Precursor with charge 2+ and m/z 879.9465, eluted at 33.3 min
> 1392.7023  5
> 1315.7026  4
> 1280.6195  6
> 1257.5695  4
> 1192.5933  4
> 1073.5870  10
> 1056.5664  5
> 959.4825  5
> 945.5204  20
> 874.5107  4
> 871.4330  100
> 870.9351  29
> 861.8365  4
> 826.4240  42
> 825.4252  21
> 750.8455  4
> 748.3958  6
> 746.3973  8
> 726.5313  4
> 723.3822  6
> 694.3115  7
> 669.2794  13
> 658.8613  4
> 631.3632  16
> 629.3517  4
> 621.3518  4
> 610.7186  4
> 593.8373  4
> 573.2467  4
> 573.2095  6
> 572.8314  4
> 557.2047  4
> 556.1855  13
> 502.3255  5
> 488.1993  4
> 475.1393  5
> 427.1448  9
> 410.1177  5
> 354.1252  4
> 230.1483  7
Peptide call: (+57.02)-QEEELQAKDEELLK
Assignment confidence: 40%
Not ruled out: QEE(+57.02)ELQAKDEELLK (15%); QE(+57.02)EELQAKDEELLK (15%); something unlisted (30%)
Peak assignments, taking the likeliest candidate: [(427.1448, "b3-NH3"), (502.3255, "y4"), (556.1855, "b4-NH3"), (573.2095, "b4"), (593.8373, "y10^2+"), (631.3632, "y5"), (669.2794, "b5-NH3"), (746.3973, "y6"), (870.9351, "precursor-H2O^2+"), (871.4330, "precursor-NH3^2+"), (945.5204, "y8"), (1056.5664, "y9-NH3"), (1073.5870, "y9"), (1257.5695, "b10"), (1315.7026, "y11")]

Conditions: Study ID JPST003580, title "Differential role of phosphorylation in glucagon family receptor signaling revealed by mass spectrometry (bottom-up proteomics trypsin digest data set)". Organism: Homo sapiens. Recorded for this sample: strain: FreeStyle 293-F; material: cells; treatment: vehicle (DMSO); time: 10 min. Peptides were produced with trypsin as the protease.